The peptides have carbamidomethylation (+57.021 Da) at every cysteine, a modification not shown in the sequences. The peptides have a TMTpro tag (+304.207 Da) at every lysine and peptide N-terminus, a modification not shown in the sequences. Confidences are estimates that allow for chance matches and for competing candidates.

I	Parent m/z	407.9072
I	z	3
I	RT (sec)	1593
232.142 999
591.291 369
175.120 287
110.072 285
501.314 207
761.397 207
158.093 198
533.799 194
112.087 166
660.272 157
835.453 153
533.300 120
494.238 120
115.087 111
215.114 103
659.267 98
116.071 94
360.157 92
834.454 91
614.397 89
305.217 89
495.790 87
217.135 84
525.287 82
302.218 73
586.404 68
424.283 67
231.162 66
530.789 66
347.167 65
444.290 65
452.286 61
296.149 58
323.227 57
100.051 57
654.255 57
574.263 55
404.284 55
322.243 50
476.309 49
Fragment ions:
175.120  y(1) +R
232.142  y(2) +G
347.167  y(3) +D
494.238  y(4) +F
591.291  y(5) +P
296.149  y(5)^2+
761.397  y(7) +GL
231.162  b(1)^2+ +R
495.790  b(6)^2+
158.093  y(1)-NH3
215.114  y(2)-NH3
574.263  y(5)-NH3
501.314  b(2)-NH3
614.397  b(3)-NH3
360.157  int(PFD)
112.087  immonium R-NH3
305.217  whole tag
Sequences that fit:
1) RGLPFDGR | 0.99
Modifications: only the fixed ones
Molecular formula: C48[13C]7H89N15[15N]2O14
Error: +3.9 ppm
Explained intensity: 60%
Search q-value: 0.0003
Protein match: Thimet oligopeptidase (Thop1, Q8C1A5)
Residues: 324-331
Organism: Mus musculus
Observed mass: 1220.700 Da

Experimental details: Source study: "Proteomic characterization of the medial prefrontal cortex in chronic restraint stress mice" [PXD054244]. The analysed material came from Mus musculus. Conditions of this sample: material: medial prefrontal cortex. Protein cleavage by trypsin. These spectra were measured on Orbitrap Fusion Lumos.